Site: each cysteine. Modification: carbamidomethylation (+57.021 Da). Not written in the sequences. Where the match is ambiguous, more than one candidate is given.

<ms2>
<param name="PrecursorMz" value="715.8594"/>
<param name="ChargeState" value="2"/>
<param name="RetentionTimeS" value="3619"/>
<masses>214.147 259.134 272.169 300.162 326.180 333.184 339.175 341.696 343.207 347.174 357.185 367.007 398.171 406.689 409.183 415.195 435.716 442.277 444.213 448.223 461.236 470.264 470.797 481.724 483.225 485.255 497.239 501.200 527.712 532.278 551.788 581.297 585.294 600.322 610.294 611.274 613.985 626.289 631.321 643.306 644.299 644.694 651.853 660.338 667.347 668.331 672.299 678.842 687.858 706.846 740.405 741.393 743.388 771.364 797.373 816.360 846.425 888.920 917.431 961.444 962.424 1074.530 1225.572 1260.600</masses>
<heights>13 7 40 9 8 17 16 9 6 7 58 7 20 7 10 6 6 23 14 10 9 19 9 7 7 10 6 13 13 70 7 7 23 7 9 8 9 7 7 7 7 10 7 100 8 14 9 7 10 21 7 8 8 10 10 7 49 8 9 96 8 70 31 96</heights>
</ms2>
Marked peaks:
333.184 → y3 +GTR
461.236 → y4 +Q
532.278 → y5 +A
660.338 → y6 +Q
846.425 → y7 +W
961.444 → y8 +D
1074.530 → y9 +L
1260.600 → y10 +W
357.185 → b3 +GLW
470.264 → b4 +L
585.294 → b5 +D
771.364 → b6 +W
259.134 → y2-17
444.213 → y4-17
643.306 → y6-17
415.195 → y7-17^2+
678.842 → y11-17^2+
339.175 → b3-18
442.277 → a4
706.846 → precursor-18^2+
Plausible peptides:
1. GLWLDWQAQGTR, confident
Modified residues: none
Chemical formula: C65H95N19O18
Calculated mass: 1429.7102 Da
Explained intensity: 62%
Bonds covered: 8 of 11
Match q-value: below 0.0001
Precursor neutral mass: 1429.704 Da
Order not fixed by the main ion series: G1-L2, G10-R12

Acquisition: Protein cleavage by trypsin.